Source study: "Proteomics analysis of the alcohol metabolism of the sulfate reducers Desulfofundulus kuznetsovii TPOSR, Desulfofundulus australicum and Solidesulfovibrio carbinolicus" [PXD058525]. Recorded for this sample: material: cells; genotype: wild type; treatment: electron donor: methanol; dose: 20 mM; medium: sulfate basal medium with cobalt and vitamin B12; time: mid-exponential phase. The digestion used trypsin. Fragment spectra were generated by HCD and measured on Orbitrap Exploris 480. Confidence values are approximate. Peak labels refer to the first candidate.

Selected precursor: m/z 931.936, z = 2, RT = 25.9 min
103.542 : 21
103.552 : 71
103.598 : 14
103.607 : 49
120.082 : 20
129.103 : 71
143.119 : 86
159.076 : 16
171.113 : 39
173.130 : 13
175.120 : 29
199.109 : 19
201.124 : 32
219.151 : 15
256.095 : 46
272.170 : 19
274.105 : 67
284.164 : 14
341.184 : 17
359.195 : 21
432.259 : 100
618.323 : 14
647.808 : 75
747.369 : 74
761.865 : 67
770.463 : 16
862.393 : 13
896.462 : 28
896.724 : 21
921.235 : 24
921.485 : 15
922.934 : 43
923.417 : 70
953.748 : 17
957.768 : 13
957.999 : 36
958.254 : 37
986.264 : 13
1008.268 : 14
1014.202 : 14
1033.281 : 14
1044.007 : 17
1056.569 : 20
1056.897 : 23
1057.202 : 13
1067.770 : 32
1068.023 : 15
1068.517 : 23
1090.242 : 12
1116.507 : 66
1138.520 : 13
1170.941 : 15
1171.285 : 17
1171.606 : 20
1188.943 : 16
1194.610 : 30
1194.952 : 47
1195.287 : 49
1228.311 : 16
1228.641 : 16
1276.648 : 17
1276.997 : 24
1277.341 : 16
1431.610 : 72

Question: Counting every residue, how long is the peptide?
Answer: It contains 16 residues.

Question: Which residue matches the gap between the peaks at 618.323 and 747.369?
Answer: Gap: 129.046 | Match: glutamate (E) | Residue mass: 129.043

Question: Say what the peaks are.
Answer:
175.120	y1 +R
432.259	y4 +SAV
618.323	y6 +AD
747.369	y7 +E
862.393	y8 +D
647.808	y11(2+) +RFE
761.865	y13(2+) +ID
1116.507	b9
1431.610	b12 +EAD
922.934	precursor-H2O(2+)
923.417	precursor-NH3(2+)
256.095	int ADS-H2O
274.105	int ADS
120.082	imm(F)

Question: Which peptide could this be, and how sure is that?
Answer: PQDIDRFEDEADSAVR (confidence 99%)

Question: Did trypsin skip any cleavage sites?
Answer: 1: after R6.

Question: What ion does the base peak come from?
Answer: The peak at m/z 432.259 is assigned to y4, which represents the last 4 residues (SAVR), charge 1+.